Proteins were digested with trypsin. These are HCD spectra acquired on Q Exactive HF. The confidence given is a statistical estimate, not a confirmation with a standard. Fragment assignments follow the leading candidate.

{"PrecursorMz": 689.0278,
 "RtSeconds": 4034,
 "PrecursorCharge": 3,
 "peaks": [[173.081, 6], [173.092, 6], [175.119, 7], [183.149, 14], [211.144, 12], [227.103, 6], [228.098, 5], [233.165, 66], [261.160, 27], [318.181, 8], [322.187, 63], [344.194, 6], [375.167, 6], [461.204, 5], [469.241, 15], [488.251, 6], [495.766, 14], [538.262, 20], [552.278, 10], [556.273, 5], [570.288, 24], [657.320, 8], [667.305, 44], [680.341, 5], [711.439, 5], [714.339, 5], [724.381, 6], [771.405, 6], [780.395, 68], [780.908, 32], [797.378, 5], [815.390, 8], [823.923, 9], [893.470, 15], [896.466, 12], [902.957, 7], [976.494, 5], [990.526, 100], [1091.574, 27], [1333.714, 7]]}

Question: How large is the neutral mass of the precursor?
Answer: Take the m/z, subtract 1.00728, multiply what remains by 3, and you get 2064.062 Da.

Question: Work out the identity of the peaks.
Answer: y1 (175.119) | y2 (322.187) | y4 (538.262) | y5 (667.305) | y6 (780.395) | y7 (893.470) | y8 (990.526) | y8²⁺ (495.766) | y9 (1091.574) | y10 (1333.714) | y13²⁺ (823.923) | y15²⁺ (902.957) | y16²⁺ (976.494) | b2 (261.160) | b3 (318.181) | y12-H2O²⁺ (771.405) | b5-H2O (488.251) | b7-H2O (714.339) | a2 (233.165) | internal PL-CO (183.149) | internal PL (211.144) | internal PE (227.103) | internal K[GG]T (344.194) | internal PEK[GG] (469.241) | internal SPEK[GG] (556.273) | internal PEK[GG]T (570.288)

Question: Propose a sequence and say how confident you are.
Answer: IFGTSPEK[GG]TPLIETDFR (99%)

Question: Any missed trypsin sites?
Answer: None were missed.